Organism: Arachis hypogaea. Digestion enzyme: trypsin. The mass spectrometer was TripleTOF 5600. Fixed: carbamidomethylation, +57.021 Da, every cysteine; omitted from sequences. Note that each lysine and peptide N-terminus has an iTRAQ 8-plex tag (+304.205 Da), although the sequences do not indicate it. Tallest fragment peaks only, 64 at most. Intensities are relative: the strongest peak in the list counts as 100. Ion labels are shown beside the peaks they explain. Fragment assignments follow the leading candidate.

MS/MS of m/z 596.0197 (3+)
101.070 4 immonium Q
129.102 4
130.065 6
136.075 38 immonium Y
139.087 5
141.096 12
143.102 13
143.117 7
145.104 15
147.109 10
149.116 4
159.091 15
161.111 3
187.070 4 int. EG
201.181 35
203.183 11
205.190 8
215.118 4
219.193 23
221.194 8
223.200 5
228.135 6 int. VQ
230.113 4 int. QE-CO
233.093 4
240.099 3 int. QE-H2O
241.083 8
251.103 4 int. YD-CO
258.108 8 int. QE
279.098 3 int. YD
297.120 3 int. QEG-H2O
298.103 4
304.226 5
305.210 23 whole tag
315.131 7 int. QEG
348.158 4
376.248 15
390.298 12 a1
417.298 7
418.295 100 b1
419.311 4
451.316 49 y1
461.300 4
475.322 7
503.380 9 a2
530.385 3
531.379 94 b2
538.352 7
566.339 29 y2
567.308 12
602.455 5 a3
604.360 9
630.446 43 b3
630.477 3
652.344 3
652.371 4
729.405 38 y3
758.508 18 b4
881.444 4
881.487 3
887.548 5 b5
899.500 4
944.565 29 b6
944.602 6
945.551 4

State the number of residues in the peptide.
The peptide is 10 residues long.

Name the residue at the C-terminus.
Lysine, written K.

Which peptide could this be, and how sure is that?
ILVQEGIYDK [99%]

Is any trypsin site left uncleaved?
The peptide contains none.

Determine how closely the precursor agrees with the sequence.
That is an error of -7.0 ppm, since the calculated m/z is 596.0239.